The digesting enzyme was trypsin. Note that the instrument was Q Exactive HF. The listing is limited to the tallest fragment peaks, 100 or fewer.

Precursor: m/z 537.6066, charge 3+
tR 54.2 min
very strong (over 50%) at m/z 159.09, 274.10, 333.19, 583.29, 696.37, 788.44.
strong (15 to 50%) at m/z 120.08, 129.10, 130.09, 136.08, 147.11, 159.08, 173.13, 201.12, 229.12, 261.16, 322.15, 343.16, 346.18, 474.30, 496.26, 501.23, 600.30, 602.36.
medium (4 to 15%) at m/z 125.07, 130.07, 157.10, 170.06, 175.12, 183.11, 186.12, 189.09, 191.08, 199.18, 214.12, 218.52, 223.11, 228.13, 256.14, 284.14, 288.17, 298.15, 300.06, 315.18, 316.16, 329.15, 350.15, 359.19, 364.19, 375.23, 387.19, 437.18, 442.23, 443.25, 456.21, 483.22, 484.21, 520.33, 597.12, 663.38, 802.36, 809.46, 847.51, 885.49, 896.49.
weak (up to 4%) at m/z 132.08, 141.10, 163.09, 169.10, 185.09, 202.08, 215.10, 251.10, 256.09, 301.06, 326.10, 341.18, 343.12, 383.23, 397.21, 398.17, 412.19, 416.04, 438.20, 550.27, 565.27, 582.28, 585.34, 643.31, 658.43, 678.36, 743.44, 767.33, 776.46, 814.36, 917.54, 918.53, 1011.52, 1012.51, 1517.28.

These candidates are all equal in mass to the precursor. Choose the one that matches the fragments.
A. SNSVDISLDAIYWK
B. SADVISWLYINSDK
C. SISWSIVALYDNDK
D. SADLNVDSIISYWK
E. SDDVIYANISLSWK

D
Totals of matched b and y ions: 4 for A, 3 for B, 2 for C, 14 for D and 2 for E.

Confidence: confident
Ion assignments:
y4 583.29
y2 333.19
y5 696.37
W immonium 159.09
b3 274.10
Y immonium 136.08
int SI 201.12
b2 159.08
y1-H2O 129.10
y3 496.26
int SI-CO 173.13
b5 501.23
int ISY-H2O 346.18
int DLN 343.16
y1 147.11
b6 600.30
int YW-CO 322.15
y1-NH3 130.09
int DL 229.12
int SY-CO 223.11
int LN 228.13
y2-NH3 316.16
int NV-CO 186.12
int NV 214.12
y7 896.49
b5-NH3 484.21
int YW 350.15
y2-H2O 315.18
int SI-H2O 183.11
b5-H2O 483.22
b4 387.19
a4 359.19
int DLNV 442.23
int NVD 329.15
b8 802.36
int SYW 437.18
int ISY 364.19
y6 809.46
int SY 251.10
int ISYW 550.27
y8 1011.52
y5-H2O 678.36
b3-H2O 256.09
int VD 215.10